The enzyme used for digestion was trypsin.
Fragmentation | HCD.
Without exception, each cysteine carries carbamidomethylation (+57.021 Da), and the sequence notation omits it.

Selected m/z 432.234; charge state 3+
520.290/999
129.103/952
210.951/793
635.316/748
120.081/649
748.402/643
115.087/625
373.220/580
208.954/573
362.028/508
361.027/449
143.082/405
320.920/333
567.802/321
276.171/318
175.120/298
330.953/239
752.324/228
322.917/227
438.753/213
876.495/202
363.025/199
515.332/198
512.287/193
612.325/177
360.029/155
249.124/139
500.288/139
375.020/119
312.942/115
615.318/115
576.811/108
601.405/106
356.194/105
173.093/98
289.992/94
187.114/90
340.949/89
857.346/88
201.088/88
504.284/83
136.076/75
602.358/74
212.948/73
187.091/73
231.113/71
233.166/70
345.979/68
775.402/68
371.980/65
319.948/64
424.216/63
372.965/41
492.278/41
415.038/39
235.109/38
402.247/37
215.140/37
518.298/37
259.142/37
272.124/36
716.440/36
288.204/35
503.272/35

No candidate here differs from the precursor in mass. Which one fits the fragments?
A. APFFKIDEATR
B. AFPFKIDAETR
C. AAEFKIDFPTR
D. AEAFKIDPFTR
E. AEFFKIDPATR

C, sequence AAEFKIDFPTR. b and y ions matched in the spectrum: 3 for A, 3 for B, 15 for C, 12 for D and 4 for E.

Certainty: 0.99
Peaks accounted for: a2 115.087, F immonium 120.081, b2 143.082, internal-AE-CO 173.093, y1 175.120, y3^2 187.114, internal-AE 201.088, y2-NH3 259.142, b3 272.124, y2 276.171, y3-NH3 356.194, y3 373.220, y7^2 438.753, internal-FKID 504.284, y8^2 512.287, internal-EFKI 518.298, y4 520.290, y9-H2O^2 567.802, y9^2 576.811, y10^2 612.325, y5 635.316, y6 748.402, b7 775.402, y7 876.495